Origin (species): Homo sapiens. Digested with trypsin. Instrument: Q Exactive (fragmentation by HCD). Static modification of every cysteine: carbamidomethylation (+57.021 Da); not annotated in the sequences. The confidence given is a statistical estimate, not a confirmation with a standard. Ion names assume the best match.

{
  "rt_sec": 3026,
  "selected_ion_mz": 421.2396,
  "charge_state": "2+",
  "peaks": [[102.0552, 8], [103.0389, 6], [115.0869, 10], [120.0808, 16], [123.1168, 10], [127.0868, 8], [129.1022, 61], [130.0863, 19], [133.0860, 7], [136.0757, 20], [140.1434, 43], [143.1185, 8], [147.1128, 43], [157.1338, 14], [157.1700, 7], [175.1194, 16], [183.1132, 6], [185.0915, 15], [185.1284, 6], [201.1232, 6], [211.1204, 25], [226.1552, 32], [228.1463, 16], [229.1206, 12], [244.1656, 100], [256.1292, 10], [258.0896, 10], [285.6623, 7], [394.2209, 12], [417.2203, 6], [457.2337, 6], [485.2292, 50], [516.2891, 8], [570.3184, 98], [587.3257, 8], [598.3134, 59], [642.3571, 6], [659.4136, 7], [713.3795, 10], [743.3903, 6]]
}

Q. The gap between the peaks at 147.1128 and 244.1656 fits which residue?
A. For a gap of 97.0528, the match is proline (P), with residue mass 97.0528.

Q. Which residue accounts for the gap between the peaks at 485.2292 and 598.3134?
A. The step is 113.0842; leucine or isoleucine (L/I) has residue mass 113.0841 and matches it.

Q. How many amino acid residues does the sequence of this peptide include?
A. Peptide length = 7 residues.

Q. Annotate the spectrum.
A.
- 147.1128: y1
- 244.1656: y2
- 228.1463: b2
- 485.2292: b4
- 598.3134: b5
- 129.1022: y1-18
- 130.0863: y1-17
- 226.1552: y2-18
- 211.1204: b2-17
- 457.2337: a4
- 570.3184: a5

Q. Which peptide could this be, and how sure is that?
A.
1. ARPCIPK [95%]

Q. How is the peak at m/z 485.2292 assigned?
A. Ion: b4. m/z: 485.2292. Corresponds to the first 4 residues (ARPC), charge 1+.